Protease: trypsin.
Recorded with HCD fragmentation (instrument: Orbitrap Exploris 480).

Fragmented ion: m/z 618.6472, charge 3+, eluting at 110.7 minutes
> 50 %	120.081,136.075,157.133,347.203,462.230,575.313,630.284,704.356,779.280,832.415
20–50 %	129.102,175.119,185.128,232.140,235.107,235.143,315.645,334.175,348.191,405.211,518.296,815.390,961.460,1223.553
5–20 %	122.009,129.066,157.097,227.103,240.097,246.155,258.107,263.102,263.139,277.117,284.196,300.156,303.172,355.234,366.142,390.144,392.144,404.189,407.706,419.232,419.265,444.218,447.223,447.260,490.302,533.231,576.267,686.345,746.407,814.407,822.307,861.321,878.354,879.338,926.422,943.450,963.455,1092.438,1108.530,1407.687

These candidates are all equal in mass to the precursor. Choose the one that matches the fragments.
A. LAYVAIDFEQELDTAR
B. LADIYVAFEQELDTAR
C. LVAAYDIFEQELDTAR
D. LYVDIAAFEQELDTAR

The answer is A.

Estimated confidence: 0.99
Ions assigned: imm(F) = 120.081, imm(Y) = 136.075, a2 = 157.133, y1 = 175.119, b2 = 185.128, internal-AY = 235.107, internal-YV-CO = 235.143, internal-EQ-H2O = 240.097, y2 = 246.155, internal-EQ = 258.107, internal-DF = 263.102, internal-YV = 263.139, internal-FE = 277.117, internal-VAI = 284.196, internal-AID = 300.156, internal-AYV = 334.175, y3 = 347.203, b3 = 348.191, internal-DFE = 392.144, internal-AYVA = 405.211, y7-H2O++ = 407.706, a4 = 419.265, y4-H2O = 444.218, internal-AIDF = 447.223, b4 = 447.260, y4 = 462.230, a5 = 490.302, b5 = 518.296, y5 = 575.313, y6-H2O = 686.345, y6 = 704.356, b7 = 746.407, y7-H2O = 814.407, y7-NH3 = 815.390, y7 = 832.415, y8-H2O = 943.450, y8 = 961.460, y9 = 1108.530, y10 = 1223.553